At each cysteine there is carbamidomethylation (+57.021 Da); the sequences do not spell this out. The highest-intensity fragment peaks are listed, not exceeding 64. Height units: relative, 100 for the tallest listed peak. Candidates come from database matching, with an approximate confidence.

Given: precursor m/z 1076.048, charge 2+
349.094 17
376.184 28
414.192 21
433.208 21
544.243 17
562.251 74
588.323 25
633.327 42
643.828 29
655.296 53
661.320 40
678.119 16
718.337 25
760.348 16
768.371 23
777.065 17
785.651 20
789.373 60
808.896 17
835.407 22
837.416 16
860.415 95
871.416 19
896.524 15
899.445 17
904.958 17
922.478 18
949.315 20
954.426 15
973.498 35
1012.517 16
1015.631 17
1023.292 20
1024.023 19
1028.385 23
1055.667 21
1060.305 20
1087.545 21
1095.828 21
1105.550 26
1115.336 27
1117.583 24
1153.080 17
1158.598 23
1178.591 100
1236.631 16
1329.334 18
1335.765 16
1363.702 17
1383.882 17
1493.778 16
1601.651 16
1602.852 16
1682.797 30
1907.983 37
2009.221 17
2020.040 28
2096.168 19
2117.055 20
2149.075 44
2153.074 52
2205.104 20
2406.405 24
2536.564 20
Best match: DLFGEVGAALPVDVLTYDEK
Confidence in the match: 0.99
Runners-up: -
Mods: none; Molecular formula: C98H151N21O33; Calculated mass: 2150.0783 Da; Backbone bonds with an ion: 10 of 19; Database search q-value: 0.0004; Taxon: Mus musculus; Measured neutral mass: 2150.081 Da; Order not fixed by the main ion series: D1-F3, P11-V14, T16-K20
Peaks accounted for:
b3	376.184
b4	433.208
b5-H2O	544.243
b5	562.251
a6	633.327
y5	655.296
b6	661.320
b7	718.337
y6	768.371
b8	789.373
b9	860.415
b10	973.498
y10	1178.591

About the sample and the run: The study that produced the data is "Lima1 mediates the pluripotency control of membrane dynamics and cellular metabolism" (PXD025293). Source organism: Mus musculus. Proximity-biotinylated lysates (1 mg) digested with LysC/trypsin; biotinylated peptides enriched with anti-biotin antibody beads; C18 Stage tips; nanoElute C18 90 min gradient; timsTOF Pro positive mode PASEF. Experimental condition: treatment: proximity-dependent biotinylation of Lima1 interactors; extract: anti-biotin antibody enrichment of biotinylated peptides. Proteins were subjected to digestion with trypsin. The data come from timsTOF Pro. Fragment m/z values are singly charged equivalents where a charge could be assigned, and as recorded otherwise.